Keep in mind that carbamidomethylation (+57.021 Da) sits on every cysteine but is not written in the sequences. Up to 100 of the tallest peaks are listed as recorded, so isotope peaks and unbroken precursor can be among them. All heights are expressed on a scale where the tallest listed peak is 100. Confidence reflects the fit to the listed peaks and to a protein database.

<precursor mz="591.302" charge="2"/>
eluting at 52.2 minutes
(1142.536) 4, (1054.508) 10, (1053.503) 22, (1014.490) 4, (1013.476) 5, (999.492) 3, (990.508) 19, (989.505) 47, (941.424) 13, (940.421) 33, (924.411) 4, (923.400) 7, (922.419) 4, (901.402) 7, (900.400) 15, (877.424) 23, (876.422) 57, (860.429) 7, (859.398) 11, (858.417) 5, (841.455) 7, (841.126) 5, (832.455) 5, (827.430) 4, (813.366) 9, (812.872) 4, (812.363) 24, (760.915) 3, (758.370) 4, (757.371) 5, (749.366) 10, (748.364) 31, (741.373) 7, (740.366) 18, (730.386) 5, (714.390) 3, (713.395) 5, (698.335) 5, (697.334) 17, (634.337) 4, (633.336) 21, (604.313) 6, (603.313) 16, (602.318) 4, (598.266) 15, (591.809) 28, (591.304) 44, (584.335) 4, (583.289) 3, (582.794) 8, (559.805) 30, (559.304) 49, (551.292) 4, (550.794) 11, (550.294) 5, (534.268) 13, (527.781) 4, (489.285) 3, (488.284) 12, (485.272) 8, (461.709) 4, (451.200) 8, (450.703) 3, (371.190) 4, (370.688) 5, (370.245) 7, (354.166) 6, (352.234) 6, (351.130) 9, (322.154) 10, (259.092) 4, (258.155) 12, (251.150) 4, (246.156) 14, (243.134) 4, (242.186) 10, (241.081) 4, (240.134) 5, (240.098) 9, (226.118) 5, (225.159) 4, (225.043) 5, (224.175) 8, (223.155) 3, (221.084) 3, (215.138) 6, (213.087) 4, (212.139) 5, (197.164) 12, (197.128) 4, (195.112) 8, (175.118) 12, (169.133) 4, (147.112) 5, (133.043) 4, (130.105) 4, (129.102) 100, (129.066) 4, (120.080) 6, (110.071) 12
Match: KLQDVFEM[+15.9949]R [confident]
PTMs: oxidation on M8 | Theoretical neutral mass: 1180.5910 Da | Explained intensity: 58% | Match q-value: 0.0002 | Neutral mass: 1180.589 Da | Stretches of unproven order: none
Fragment ions: {"120.080": "Imm-F", "175.118": "y1", "224.175": "b2-H2O", "225.159": "b2-NH3", "242.186": "b2", "258.155": "y2-CH4SO", "322.154": "y2", "352.234": "b3-H2O", "370.245": "b3", "451.200": "y3", "461.709": "y7-H2O^2+", "485.272": "b4", "534.268": "y4-CH4SO", "559.304": "prec-CH4SO^2+", "559.805": "prec-CH4SO^2+ iso1", "582.794": "prec-NH3^2+", "584.335": "b5", "591.304": "prec^2+", "591.809": "prec^2+ iso1", "598.266": "y4", "633.336": "y5-CH4SO", "634.337": "y5-CH4SO iso1", "697.334": "y5", "698.335": "y5 iso1", "713.395": "b6-H2O", "748.364": "y6-CH4SO", "749.366": "y6-CH4SO iso1", "812.363": "y6", "813.366": "y6 iso1", "876.422": "y7-CH4SO", "877.424": "y7-CH4SO iso1", "923.400": "y7-NH3", "924.411": "y7-NH3 iso1", "940.421": "y7", "941.424": "y7 iso1", "989.505": "y8-CH4SO", "990.508": "y8-CH4SO iso1", "1053.503": "y8", "1054.508": "y8 iso1"}

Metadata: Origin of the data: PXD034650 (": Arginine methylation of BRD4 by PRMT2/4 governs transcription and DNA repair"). This one is from Homo sapiens. Sample conditions: strain: HEK293T; material: Myc-BRD4 immunoprecipitate gel band; genotype: overexpression of Myc-BRD4. The proteins underwent trypsin digestion. The spectra come from Orbitrap Fusion Lumos, and fragmentation was by HCD.